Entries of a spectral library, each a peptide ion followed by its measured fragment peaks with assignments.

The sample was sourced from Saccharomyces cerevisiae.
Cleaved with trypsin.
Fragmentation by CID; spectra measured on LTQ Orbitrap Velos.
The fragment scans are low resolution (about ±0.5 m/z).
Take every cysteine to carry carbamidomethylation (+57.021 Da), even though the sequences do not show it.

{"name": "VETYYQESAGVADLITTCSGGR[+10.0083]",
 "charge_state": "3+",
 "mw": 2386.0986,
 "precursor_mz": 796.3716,
 "mzs": [748.52,546.31,647.42,861.61,764.30,912.89,913.67,749.59,820.91,862.56,755.28,605.92,1080.68,903.99,914.67,712.61,656.19,614.52,1062.44,871.21,1071.76,646.62,730.56,872.71,533.38,756.20,721.76,798.79,741.40,1089.87,386.42,648.42,1227.78,1640.07,866.82,742.70,760.63,596.62,1129.88,1000.73,1228.78,630.43,1128.75,1022.13,500.39,915.66,761.56,368.39,1072.71,735.63,486.49,922.60,437.37,1022.83,1413.88,547.34,732.59,1509.01,939.57,753.51,493.39,707.51,1087.89,687.39,702.84,729.63,744.62,826.79,743.61,889.40,1001.74,426.35,766.60,855.62,860.84,639.87,890.40,299.38,658.54,684.80,669.48,714.21,733.49,685.53,475.41,816.73,664.83,631.84,679.61,768.34,921.01,670.61,863.48,1366.76,680.58,975.13,452.39,1073.99,745.82,738.01],
 "intensities": [1000,434,371,348,252,233,182,152,148,142,127,127,118,114,111,108,108,105,104,104,98,98,96,85,80,79,79,76,76,76,74,73,73,72,71,71,71,70,69,69,69,68,67,67,67,66,66,64,64,62,62,61,61,60,60,59,59,58,57,57,57,57,57,57,56,55,55,55,54,54,54,54,53,53,53,53,53,52,52,52,52,52,51,51,51,50,50,49,49,48,48,47,47,47,47,46,46,46,46,46],
 "assignment": ["y7","y5","y6","y8","b14++","b17-H2O++","","y7 isotope","","y8 isotope","b14-H2O++","","","","","","","b11++","","b16++","b9 or y10-H2O","","y7-H2O","","","","","","","","y4","y6 isotope","b11","b15","y17++","","","","","b8","b11 isotope","","b10","","","","","y4-H2O","","","","","","","b13","y5 isotope","","","","","b4","","","","","","","","","","","","b6-H2O","","","","","y3","","","","","","","b4-H2O","","","","","","","","","","","","","","","y15++"]}
Probability: 99%